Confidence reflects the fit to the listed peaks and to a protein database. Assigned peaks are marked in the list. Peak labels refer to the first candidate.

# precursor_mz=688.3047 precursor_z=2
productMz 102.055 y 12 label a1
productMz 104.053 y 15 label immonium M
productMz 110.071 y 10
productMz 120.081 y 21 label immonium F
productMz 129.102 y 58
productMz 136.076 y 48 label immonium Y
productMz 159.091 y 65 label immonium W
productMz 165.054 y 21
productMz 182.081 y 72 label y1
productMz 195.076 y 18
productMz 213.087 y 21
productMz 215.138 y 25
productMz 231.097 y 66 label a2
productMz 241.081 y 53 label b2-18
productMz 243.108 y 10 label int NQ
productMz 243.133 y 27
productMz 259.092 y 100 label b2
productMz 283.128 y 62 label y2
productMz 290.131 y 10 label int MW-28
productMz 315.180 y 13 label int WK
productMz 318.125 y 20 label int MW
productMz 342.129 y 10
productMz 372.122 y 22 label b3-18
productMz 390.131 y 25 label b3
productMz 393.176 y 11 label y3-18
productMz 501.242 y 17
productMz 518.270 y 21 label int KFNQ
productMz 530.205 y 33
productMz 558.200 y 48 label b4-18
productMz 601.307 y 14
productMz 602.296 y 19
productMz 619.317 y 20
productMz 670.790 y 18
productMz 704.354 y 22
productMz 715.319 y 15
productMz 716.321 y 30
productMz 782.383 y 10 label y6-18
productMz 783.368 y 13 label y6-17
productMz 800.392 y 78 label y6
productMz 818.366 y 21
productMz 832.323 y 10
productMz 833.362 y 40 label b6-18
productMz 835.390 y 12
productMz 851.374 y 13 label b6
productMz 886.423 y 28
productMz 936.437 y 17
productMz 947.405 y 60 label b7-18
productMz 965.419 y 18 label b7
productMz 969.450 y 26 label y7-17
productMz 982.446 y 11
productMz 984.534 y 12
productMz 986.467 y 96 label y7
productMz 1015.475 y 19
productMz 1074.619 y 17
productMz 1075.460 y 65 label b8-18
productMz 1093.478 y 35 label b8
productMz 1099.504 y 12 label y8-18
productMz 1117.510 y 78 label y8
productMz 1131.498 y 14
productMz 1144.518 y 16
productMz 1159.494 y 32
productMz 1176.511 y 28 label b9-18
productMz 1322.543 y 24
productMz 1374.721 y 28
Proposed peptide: EEMWKFNQTY (prob. 99%)
Elemental formula: C63H86N14O19S | Theoretical neutral mass: 1374.5914 Da | Mass error: +2.5 ppm | Matched intensity: 66% | Cleavages seen: 7 of 9 | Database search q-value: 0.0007 | Species: Homo sapiens | Measured neutral mass: 1374.595 Da

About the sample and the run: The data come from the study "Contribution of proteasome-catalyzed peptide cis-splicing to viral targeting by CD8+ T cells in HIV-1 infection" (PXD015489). The sample under study is from Homo sapiens. The sample: strain: C8166; material: T cell line cells; treatment: uninfected; extract: HLA class I-bound peptides (W6/32 immunoprecipitation). Undigested sample; no protease applied. MS used: Orbitrap Fusion Lumos.